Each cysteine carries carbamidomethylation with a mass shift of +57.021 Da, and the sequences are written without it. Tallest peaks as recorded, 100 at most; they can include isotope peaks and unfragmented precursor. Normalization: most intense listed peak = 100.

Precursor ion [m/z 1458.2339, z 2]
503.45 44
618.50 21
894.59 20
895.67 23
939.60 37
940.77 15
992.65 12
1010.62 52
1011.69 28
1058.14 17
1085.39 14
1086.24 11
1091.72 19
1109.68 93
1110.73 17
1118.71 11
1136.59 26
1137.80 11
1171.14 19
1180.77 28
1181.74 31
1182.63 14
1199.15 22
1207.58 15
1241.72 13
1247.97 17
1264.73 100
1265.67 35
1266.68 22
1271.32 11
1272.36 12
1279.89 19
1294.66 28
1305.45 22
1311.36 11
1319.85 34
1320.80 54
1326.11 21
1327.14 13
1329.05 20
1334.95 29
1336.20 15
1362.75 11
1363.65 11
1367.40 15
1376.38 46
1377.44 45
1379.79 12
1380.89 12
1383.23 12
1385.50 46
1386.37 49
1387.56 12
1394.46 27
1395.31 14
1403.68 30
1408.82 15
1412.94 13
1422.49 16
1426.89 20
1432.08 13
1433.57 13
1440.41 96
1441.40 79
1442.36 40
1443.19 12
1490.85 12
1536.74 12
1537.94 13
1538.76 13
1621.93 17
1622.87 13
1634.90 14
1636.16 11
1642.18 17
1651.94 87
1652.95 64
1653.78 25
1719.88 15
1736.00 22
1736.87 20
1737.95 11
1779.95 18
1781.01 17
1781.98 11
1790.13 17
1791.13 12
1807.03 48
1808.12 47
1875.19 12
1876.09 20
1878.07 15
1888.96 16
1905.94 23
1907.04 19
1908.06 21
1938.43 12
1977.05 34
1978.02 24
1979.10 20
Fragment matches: [(1264.73, "y11"), (1109.68, "b11"), (1651.94, "b16"), (1652.95, "b16 iso1"), (1010.62, "b10"), (1807.03, "y16"), (1808.12, "y16 iso1"), (1385.50, "b26++"), (503.45, "y5"), (939.60, "b9"), (1265.67, "y11 iso1"), (1977.05, "y18"), (1334.95, "y25++"), (1294.66, "b13"), (1180.77, "b12"), (1011.69, "b10 iso1"), (1136.59, "y10"), (1978.02, "y18 iso1"), (1905.94, "y17"), (1736.00, "y15"), (618.50, "y6"), (1736.87, "y15 iso1"), (894.59, "y8"), (1876.09, "b18-NH3"), (1907.04, "y17 iso1"), (1091.72, "b11-H2O"), (1779.95, "b17"), (1621.93, "y14"), (1110.73, "b11 iso1"), (1781.01, "b17 iso1"), (1408.82, "b14"), (940.77, "b9 iso1"), (1634.90, "b16-NH3"), (1622.87, "y14 iso1"), (1536.74, "b15"), (992.65, "b10-H2O"), (1490.85, "y13-NH3"), (1379.79, "y12"), (1380.89, "y12 iso1"), (1362.75, "y12-NH3"), (1363.65, "y12-NH3 iso1"), (1118.71, "y10-H2O")]
Assignment: SCGTIGLIHAVANNQDKLEFEDGSVLK 99%
Modifications: only the fixed ones; Chemical formula: C125H203N35O43S; Monoisotopic mass: 2914.4495 Da; Precursor mass error: +1.3 ppm; Protein match: Ubiquitin carboxyl-terminal hydrolase isozyme L1 (Uchl1, Q9R0P9); Species: Mus musculus; Cleavage: one end was not made by the enzyme; Order not shown by the fragments: S1-C2, G3-H9, L18-E19, F20-E21, G23-L26

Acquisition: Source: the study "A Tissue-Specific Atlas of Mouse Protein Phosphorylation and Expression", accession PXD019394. The sample material stems from Mus musculus. Enzyme used for proteolysis: trypsin. Run on LTQ Orbitrap, fragmented with CID. Fragment masses are of low resolution, good to about 0.5 m/z.